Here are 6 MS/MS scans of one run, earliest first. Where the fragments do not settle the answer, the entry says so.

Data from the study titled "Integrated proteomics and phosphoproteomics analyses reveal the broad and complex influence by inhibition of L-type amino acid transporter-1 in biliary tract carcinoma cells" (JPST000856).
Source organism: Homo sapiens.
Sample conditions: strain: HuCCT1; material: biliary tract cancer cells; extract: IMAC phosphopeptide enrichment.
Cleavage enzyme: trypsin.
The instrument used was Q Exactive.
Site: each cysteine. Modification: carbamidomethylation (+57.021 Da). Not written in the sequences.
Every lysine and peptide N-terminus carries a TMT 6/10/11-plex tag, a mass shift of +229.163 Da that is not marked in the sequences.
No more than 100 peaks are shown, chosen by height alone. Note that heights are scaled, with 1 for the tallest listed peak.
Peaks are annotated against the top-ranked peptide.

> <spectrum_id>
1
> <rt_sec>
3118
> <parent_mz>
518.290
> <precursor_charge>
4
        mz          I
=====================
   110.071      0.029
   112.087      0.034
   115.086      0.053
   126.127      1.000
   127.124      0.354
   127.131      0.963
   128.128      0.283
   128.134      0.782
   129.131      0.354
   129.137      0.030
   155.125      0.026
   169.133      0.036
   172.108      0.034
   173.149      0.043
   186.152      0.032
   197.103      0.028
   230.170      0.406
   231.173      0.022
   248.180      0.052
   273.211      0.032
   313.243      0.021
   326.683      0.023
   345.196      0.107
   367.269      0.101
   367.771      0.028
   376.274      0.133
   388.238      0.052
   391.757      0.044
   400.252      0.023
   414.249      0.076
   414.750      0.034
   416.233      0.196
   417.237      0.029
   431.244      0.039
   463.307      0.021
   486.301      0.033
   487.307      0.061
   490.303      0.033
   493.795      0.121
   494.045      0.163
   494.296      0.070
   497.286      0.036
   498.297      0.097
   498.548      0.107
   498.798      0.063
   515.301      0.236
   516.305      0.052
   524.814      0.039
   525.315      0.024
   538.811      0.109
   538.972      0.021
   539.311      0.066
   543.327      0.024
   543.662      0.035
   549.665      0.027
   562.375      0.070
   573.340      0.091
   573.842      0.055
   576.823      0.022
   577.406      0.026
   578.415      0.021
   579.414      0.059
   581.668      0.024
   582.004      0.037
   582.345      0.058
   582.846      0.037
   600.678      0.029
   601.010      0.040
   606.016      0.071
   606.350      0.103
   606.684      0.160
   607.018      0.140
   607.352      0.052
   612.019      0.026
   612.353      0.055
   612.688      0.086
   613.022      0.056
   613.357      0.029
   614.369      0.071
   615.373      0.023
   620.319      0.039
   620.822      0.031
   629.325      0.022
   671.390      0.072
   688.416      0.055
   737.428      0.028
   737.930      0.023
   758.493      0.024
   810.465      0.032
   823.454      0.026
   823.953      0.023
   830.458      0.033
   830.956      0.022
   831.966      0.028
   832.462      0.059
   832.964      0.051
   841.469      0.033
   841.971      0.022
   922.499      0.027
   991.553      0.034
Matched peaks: 376.274: y1 +K | 367.269: y2^2 +K | 490.303: y4^2 +MD | 345.196: b1 +D | 416.233: b2 +A | 515.301: b3 +V | 614.369: b4 +V | 671.390: b5 +G | 414.249: b6^2 +R | 524.814: y5-H3PO4^2 | 573.340: y6-H3PO4^2 | 497.286: b3-H2O | 810.465: b6-NH3 | 620.319: b10-H3PO4^2 | 388.238: a2 | 487.307: a3 | 493.795: prec-H3PO4^4 | 112.087: immonium R-NH3 | 230.170: tag ion | 126.127: reporter | 127.124: reporter | 127.131: reporter | 128.128: reporter | 128.134: reporter | 129.131: reporter | 129.137: reporter | 231.173: tag ion 13C | 367.771: y2^2 13C | 414.750: b6^2 13C | 417.237: b2 13C | 494.045: prec-H3PO4^4 13C | 494.296: prec-H3PO4^4 13C2 | 516.305: b3 13C | 525.315: y5-H3PO4^2 13C | 573.842: y6-H3PO4^2 13C | 615.373: b4 13C | 620.822: b10-H3PO4^2 13C
Matches: {"DAVVGRPS[Phospho]MDKK": 0.99}
PTMs: phosphorylation on S8
Protein match: Atlastin-3 (ATL3, Q6DD88)
Order taken from the database: P7-S8, M9-D10

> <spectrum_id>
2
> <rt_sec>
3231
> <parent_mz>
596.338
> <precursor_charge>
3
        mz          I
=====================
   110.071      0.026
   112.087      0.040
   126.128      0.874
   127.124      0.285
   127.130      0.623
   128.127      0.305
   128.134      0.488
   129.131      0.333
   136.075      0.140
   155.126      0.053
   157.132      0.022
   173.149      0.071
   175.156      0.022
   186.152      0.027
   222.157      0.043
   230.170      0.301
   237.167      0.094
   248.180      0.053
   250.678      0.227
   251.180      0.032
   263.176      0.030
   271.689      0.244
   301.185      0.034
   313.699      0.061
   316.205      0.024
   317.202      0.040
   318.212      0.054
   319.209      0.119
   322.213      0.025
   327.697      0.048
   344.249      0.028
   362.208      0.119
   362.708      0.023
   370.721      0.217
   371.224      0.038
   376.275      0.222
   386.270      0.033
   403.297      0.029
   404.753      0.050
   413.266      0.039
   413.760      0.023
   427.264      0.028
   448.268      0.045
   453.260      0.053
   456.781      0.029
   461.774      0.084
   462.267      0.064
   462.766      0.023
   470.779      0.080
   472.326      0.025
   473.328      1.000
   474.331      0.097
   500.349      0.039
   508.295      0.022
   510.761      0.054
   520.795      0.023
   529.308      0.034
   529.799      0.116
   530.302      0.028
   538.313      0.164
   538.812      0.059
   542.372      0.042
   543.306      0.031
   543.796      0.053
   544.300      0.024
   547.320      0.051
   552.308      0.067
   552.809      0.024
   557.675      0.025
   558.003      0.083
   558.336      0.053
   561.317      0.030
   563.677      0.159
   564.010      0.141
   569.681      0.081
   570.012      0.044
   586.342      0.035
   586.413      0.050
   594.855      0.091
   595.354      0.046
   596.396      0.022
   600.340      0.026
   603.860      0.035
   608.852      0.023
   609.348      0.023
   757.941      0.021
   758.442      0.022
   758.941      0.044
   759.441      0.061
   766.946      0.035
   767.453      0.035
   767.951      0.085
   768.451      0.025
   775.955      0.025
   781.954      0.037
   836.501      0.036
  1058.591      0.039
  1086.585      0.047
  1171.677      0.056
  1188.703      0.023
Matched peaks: 376.275: y1 +K | 473.328: y2 +P | 237.167: y2^2 | 586.413: y3 +I | 836.501: y5 +SY | 386.270: b1 +R | 542.372: b2 +R | 271.689: b2^2 | 263.176: b2-NH3^2 | 327.697: b3-NH3^2 | 370.721: b4-H3PO4^2 | 427.264: b5-H3PO4^2 | 470.779: b6-H3PO4^2 | 510.761: b6-H2O^2 | 552.308: b7-H3PO4^2 | 608.852: b8-H3PO4^2 | 563.677: prec-H3PO4^3 | 112.087: immonium R-NH3 | 136.075: immonium Y | 230.170: tag ion | 126.128: reporter | 127.124: reporter | 127.130: reporter | 128.127: reporter | 128.134: reporter | 129.131: reporter | 371.224: b4-H3PO4^2 13C | 474.331: y2 13C | 552.809: b7-H3PO4^2 13C | 564.010: prec-H3PO4^3 13C | 609.348: b8-H3PO4^2 13C
Matches: {"RRES[Phospho]LSYIPK": 0.99}
PTMs: phosphorylation on S4
Protein match: Pleckstrin homology domain-containing family G member 3 (PLEKHG3, A1L390)
Order taken from the database: E3-L5, S6-Y7

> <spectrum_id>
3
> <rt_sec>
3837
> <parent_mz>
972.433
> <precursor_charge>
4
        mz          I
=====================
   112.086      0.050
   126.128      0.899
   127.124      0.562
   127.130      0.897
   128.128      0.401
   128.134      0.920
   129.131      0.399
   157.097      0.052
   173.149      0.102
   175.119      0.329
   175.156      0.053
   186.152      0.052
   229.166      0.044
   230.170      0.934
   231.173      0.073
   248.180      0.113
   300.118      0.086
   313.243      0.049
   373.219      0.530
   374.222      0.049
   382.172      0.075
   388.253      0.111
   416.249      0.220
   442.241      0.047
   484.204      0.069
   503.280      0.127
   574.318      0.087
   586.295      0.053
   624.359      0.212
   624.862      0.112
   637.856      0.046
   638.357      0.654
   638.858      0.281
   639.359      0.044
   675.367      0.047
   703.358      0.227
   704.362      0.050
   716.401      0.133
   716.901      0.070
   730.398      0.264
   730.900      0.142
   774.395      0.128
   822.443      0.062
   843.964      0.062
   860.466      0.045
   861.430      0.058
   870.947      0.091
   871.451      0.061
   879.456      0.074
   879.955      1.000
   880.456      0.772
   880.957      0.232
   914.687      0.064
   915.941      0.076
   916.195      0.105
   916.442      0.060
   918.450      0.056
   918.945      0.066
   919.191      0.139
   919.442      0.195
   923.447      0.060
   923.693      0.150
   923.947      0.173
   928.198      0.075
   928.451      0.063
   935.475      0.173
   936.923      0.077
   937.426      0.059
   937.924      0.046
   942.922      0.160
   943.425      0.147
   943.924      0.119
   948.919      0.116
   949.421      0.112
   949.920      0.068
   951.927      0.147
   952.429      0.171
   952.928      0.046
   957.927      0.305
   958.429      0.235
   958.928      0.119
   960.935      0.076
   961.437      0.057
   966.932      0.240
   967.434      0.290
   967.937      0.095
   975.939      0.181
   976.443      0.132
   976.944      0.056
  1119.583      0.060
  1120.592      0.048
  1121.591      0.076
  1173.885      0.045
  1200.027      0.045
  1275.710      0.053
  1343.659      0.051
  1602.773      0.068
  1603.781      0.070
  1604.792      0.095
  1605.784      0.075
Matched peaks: 175.119: y1 +R | 373.219: y3 +PT | 416.249: b1 +W | 503.280: b2 +S | 574.318: b3 +A | 703.358: b4 +E | 774.395: b5 +A | 861.430: b6 +S | 918.450: b7 +G | 1275.710: b8 +K | 638.357: b8^2 | 730.398: b10^2 +PS | 822.443: b12^2 +PS | 879.955: b13^2 +D | 442.241: y4-H3PO4 | 586.295: y6-H3PO4 | 870.947: b13-H2O^2 | 388.253: a1 | 675.367: a4 | 300.118: int PSD | 484.204: int PSPSD | 112.086: immonium R-NH3 | 230.170: tag ion | 126.128: reporter | 127.124: reporter | 127.130: reporter | 128.128: reporter | 128.134: reporter | 129.131: reporter | 231.173: tag ion 13C | 374.222: y3 13C | 638.858: b8^2 13C | 639.359: b8^2 13C2 | 704.362: b4 13C | 730.900: b10^2 13C | 871.451: b13-H2O^2 13C | 880.456: b13^2 13C | 880.957: b13^2 13C2
Matches: {"WSAEASGKPSPSDPGSGTATMMNSSS[Phospho]RGSS[Phospho]PTR": 0.20, "WSAEASGKPS[Phospho]PSDPGSGTATMMNSSSRGSS[Phospho]PTR": 0.15, "WSAEASGKPSPSDPGSGTATMMNSS[Phospho]SRGSS[Phospho]PTR": 0.15, "WSAEASGKPSPSDPGSGTATMMNS[Phospho]SSRGSS[Phospho]PTR": 0.15, "none of these": 0.35}

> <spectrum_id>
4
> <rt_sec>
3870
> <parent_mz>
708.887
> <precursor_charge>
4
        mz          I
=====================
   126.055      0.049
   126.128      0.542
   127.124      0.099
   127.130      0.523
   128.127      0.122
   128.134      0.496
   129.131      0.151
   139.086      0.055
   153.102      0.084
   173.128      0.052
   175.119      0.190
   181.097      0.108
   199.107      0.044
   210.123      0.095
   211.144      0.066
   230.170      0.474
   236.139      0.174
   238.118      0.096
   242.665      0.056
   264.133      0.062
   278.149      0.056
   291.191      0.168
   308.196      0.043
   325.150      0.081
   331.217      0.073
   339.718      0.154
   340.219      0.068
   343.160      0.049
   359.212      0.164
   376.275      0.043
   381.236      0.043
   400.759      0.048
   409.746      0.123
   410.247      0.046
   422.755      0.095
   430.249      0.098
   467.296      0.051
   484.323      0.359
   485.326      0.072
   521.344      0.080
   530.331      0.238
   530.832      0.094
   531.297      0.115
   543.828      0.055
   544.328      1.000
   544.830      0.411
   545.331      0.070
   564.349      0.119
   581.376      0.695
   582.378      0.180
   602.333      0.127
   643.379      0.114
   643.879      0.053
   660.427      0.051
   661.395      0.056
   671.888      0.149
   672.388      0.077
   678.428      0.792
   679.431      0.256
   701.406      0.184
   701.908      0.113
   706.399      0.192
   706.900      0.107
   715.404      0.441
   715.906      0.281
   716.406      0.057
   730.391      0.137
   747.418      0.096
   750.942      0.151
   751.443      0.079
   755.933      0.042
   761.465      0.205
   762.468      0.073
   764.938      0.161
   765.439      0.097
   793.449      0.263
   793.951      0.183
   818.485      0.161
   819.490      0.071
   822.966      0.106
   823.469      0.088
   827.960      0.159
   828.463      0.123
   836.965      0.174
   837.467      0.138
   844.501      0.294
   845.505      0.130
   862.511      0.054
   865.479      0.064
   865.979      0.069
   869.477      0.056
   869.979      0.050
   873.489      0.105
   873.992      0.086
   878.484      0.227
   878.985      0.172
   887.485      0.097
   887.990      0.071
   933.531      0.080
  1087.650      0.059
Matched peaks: 175.119: y1 +R | 484.323: y4 +PLV | 242.665: y4^2 | 581.376: y5 +P | 291.191: y5^2 | 678.428: y6 +P | 339.718: y6^2 | 359.212: b1 +E | 430.249: b2 +A | 531.297: b3 +T | 602.333: b4 +A | 730.391: b5 +Q | 1087.650: b6 +K | 544.328: b6^2 | 643.379: b8^2 +PT | 671.888: b9^2 +G | 715.404: b10^2 +S | 764.938: b11^2 +V | 793.449: b12^2 +G | 836.965: b13^2 +S | 887.485: b14^2 +T | 467.296: y4-NH3 | 564.349: y5-NH3 | 761.465: y7-H3PO4 | 381.236: y7-H3PO4^2 | 862.511: y8-H3PO4 | 706.399: b10-H2O^2 | 755.933: b11-H2O^2 | 827.960: b13-H2O^2 | 878.484: b14-H2O^2 | 331.217: a1 | 181.097: int PT-H2O | 199.107: int PT | 211.144: int PL | 308.196: int PPL | 343.160: int PTGS | 230.170: tag ion | 126.128: reporter | 127.124: reporter | 127.130: reporter | 128.127: reporter | 128.134: reporter | 129.131: reporter | 340.219: y6^2 13C | 485.326: y4 13C | 544.830: b6^2 13C | 545.331: b6^2 13C2 | 582.378: y5 13C | 643.879: b8^2 13C | 672.388: b9^2 13C | 679.431: y6 13C | 706.900: b10-H2O^2 13C | 715.906: b10^2 13C | 716.406: b10^2 13C2 | 762.468: y7-H3PO4 13C | 765.439: b11^2 13C | 793.951: b12^2 13C | 828.463: b13-H2O^2 13C | 837.467: b13^2 13C | 878.985: b14-H2O^2 13C | 887.990: b14^2 13C
Matches: {"EATAQKPTGSVGSTVTT[Phospho]PPPLVR": 0.98}
PTMs: phosphorylation on T17
Protein match: Transcriptional repressor p66-alpha (GATAD2A, Q86YP4)
Order taken from the database: P7-T8, V15-T17, P20-V22

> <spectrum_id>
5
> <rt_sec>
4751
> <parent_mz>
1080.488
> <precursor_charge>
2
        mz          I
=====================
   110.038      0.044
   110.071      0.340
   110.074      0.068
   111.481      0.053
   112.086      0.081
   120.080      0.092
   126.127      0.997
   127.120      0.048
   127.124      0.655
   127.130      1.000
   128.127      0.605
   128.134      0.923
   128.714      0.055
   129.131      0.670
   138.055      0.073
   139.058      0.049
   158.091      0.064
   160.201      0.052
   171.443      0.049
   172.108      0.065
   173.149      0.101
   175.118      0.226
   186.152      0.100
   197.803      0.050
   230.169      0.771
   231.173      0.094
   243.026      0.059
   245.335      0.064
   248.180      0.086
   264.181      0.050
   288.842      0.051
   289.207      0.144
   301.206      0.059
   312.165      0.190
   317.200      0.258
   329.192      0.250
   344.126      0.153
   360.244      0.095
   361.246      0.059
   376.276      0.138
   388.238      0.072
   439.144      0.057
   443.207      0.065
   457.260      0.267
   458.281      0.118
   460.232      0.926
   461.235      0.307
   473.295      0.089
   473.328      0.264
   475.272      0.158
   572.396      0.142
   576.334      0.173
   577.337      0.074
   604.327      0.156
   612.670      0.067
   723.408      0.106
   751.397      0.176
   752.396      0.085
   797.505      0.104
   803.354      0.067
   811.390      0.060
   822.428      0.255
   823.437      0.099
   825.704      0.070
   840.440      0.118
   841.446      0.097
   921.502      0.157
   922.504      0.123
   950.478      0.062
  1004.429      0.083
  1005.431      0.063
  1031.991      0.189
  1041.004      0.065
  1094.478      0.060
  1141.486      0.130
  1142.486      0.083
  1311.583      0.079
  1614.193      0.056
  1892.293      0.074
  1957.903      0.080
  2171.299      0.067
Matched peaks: 175.118: y1 +R | 329.192: y3 +PG | 460.232: y4 +M | 803.354: y7 +PMD | 1004.429: y9 +SN | 1141.486: y10 +H | 1311.583: y12 +AV | 317.200: b1 +S | 388.238: b2 +A | 158.091: y1-NH3 | 312.165: y3-NH3 | 443.207: y4-NH3 | 457.260: b3-H3PO4 | 604.327: b4-H3PO4 | 751.397: b5-H3PO4 | 822.428: b6-H3PO4 | 921.502: b7-H3PO4 | 289.207: a1 | 360.244: a2 | 344.126: int PMD | 110.071: immonium H | 112.086: immonium R-NH3 | 120.080: immonium F | 230.169: tag ion | 126.127: reporter | 127.120: reporter | 127.124: reporter | 127.130: reporter | 128.127: reporter | 128.134: reporter | 129.131: reporter | 231.173: tag ion 13C | 461.235: y4 13C | 752.396: b5-H3PO4 13C | 823.437: b6-H3PO4 13C | 922.504: b7-H3PO4 13C | 1005.431: y9 13C | 1142.486: y10 13C
Matches: {"SAS[Phospho]FFAVHSNPMDMPGR": 0.99}
PTMs: phosphorylation on S3
Protein match: Folliculin-interacting protein 1 (FNIP1, Q8TF40)
Order taken from the database: S3-F5, A6-V7, S9-N10, P11-D13, P15-G16

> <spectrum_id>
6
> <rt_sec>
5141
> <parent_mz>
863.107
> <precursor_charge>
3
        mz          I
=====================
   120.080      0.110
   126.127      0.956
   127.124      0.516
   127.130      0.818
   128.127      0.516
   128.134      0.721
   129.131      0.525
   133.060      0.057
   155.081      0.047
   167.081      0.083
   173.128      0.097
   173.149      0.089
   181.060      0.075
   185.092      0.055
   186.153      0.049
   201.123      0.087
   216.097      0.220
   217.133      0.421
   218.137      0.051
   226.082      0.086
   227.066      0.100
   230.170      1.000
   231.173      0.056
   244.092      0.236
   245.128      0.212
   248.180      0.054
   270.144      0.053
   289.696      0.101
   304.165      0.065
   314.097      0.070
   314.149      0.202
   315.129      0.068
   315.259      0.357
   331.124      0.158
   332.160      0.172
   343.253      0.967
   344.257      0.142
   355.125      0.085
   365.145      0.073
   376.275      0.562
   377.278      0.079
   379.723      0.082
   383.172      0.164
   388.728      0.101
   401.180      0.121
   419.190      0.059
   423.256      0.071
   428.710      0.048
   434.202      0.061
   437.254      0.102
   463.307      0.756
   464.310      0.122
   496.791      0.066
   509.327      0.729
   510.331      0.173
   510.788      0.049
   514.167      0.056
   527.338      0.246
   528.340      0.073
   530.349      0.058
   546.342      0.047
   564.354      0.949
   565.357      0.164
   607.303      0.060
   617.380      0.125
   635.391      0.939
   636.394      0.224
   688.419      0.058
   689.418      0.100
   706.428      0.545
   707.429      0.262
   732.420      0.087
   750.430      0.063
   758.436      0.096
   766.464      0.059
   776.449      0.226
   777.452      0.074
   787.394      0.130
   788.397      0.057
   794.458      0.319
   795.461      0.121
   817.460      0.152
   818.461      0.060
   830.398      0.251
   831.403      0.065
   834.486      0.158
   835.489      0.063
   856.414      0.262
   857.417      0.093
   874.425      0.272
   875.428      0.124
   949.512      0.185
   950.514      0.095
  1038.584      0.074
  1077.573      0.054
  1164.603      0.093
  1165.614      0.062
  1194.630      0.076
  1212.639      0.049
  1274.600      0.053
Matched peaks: 376.275: y1 +K | 463.307: y2 +S | 564.354: y3 +T | 635.391: y4 +A | 706.428: y5 +A | 834.486: y6 +Q | 949.512: y7 +D | 1077.573: y8 +Q | 1164.603: y9 +S | 343.253: b1 +L | 607.303: b3 +PS[Phospho] | 546.342: y3-H2O | 617.380: y4-H2O | 688.419: y5-H2O | 817.460: y6-NH3 | 509.327: b3-H3PO4 | 787.394: b5-H2O | 794.458: b6-H3PO4 | 874.425: b6-H2O | 1038.584: b8-H3PO4 | 1212.639: b10-H3PO4 | 315.259: a1 | 167.081: int SP-H2O | 173.128: int SL-CO | 185.092: int SP | 201.123: int SL | 216.097: int SQ | 217.133: int PF-CO | 244.092: int QD | 245.128: int PF | 314.149: int SPF-H2O | 315.129: int DQA | 331.124: int SQD | 332.160: int SPF | 419.190: int SPFS | 120.080: immonium F | 230.170: tag ion | 126.127: reporter | 127.124: reporter | 127.130: reporter | 128.127: reporter | 128.134: reporter | 129.131: reporter | 218.137: int PF-CO 13C | 231.173: tag ion 13C | 344.257: b1 13C | 377.278: y1 13C | 464.310: y2 13C | 510.331: b3-H3PO4 13C | 565.357: y3 13C | 636.394: y4 13C | 707.429: y5 13C | 788.397: b5-H2O 13C | 795.461: b6-H3PO4 13C | 818.461: y6-NH3 13C | 835.489: y6 13C | 875.428: b6-H2O 13C | 950.514: y7 13C | 1165.614: y9 13C
Matches: {"LPS[Phospho]PTSPFSSLSQDQAATSK": 0.55, "LPSPTS[Phospho]PFSSLSQDQAATSK": 0.40}
Protein match: LIM domain only protein 7 (LMO7, Q8WWI1)